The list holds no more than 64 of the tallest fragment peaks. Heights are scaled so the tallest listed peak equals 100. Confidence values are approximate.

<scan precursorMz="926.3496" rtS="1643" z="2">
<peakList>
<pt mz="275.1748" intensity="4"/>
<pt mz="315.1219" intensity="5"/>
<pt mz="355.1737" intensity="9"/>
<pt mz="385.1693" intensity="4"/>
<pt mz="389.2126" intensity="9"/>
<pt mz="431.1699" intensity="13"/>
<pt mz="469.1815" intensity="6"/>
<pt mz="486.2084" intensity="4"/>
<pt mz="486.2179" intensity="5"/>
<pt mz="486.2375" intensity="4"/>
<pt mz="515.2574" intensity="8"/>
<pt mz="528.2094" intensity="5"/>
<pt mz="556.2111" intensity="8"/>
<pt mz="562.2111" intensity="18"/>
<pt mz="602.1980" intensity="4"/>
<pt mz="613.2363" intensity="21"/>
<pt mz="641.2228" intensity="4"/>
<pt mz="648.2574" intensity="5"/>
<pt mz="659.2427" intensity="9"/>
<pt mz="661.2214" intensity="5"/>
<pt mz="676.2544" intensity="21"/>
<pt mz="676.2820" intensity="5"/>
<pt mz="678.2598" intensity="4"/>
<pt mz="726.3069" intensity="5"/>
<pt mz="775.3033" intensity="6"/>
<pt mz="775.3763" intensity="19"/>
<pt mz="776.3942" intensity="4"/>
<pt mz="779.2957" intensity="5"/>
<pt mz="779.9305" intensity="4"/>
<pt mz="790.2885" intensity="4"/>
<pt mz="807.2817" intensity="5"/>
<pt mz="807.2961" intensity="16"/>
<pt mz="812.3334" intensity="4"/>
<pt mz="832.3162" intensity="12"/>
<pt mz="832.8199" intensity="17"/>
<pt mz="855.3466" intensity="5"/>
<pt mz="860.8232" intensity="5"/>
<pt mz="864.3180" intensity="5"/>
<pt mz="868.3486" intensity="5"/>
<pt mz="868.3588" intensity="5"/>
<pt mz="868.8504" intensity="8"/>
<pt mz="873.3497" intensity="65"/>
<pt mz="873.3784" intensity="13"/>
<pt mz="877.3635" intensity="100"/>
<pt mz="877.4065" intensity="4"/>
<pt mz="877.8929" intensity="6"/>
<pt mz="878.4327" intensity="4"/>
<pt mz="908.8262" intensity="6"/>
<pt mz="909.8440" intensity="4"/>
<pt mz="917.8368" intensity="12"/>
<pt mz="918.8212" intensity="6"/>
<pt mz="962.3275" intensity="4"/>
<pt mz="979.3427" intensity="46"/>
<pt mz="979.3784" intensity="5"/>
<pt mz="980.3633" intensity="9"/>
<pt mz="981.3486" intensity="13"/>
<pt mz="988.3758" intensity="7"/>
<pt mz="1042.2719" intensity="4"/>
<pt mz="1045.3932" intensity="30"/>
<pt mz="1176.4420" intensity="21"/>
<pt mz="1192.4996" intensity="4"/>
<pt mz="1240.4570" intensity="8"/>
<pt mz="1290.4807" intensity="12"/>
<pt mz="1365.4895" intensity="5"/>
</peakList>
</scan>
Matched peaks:
y2 275.1748
y4 389.2126
b6 431.1699
y6-H3PO4 515.2574
y5 556.2111
b7 562.2111
y6 613.2363
a8 648.2574
b8 676.2544
y15-H3PO4^2+ 726.3069
y15^2+ 775.3033
y8-H3PO4 775.3763
a9 779.2957
b9 807.2961
y17^2+ 832.3162
y17^2+ M+1 832.8199
y8-H2O 855.3466
y18^2+ 860.8232
b10 864.3180
y8 873.3497
parent-H3PO4^2+ 877.3635
parent-NH3^2+ 917.8368
b11-NH3 962.3275
b11 979.3427
y9 988.3758
y10 1045.3932
y11 1176.4420
y12-H3PO4 1192.4996
y12 1290.4807
b15-H3PO4 1365.4895
Sequence: MGGGGAMNMGDPYGS[Phospho]GGQK
Match confidence: 99%
Mods: phosphorylation on S15 | Chemical formula: C70H111N22O29PS3 | Monoisotopic mass: 1850.6787 Da | Mass error: +3.2 ppm | Explained intensity: 72% | Bonds covered: 13 of 18 | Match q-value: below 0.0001 | Source protein: Splicing factor, proline- and glutamine-rich (SFPQ, P23246) | Neutral mass: 1850.685 Da | Stretches of unproven order: G5-A6, P12-Y13, Q18-K19

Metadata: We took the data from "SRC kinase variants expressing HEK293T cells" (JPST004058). Derived from Homo sapiens. Recorded for this sample: strain: HEK293T; material: cell lysate; extract: TiO2 phosphopeptide enrichment. enzyme=trypsin.